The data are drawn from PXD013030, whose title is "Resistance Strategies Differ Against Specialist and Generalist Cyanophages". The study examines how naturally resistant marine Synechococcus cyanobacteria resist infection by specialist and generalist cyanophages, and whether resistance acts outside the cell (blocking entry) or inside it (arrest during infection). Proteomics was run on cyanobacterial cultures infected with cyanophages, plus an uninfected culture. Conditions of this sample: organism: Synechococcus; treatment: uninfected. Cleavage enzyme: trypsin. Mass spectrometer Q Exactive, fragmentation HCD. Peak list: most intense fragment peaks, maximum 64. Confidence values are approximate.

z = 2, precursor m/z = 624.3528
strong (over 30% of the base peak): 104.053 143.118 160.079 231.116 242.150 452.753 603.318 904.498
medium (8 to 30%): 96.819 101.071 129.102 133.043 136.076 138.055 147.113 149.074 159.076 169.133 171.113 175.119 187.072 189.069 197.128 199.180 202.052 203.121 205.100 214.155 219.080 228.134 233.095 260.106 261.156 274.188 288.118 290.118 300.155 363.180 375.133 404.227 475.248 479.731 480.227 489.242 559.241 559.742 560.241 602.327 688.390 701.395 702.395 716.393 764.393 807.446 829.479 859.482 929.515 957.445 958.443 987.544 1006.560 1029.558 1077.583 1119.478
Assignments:
| m/z | ion |
|---|---|
| 147.11 | y1+ +K |
| 859.48 | y7+ |
| 1006.56 | y8+ +F |
| 1077.58 | y9+ +A |
| 171.11 | b1+ +(+57.02)-L |
| 242.15 | b2+ +A |
| 129.10 | y1-H2O+ |
| 143.12 | a1+ |
| 214.16 | a2+ |
Top hit: (+57.02)-LAFKDNELIK
Confidence: 35%
Other candidates: VMLPPLHGEVR (prob. 15%)
Measured neutral mass: 1246.691 Da